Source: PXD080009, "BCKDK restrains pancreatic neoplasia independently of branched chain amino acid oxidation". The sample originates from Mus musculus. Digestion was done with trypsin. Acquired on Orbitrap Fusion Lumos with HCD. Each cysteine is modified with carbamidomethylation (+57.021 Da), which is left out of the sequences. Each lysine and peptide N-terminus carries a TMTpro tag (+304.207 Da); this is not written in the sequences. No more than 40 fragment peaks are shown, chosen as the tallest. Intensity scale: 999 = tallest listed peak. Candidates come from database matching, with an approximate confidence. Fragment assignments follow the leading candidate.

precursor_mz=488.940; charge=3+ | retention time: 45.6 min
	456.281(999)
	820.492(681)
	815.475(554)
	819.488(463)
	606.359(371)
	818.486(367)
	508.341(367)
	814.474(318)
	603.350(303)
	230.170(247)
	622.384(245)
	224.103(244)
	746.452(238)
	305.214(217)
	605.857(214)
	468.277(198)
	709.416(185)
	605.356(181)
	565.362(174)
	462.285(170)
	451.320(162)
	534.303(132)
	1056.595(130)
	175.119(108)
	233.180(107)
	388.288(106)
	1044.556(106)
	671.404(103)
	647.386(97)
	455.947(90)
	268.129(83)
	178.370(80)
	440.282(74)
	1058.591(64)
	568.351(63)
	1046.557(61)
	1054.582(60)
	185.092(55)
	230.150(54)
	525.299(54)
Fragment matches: nothing assigned
Likeliest peptide: not identified
Precursor neutral mass: 1463.798 Da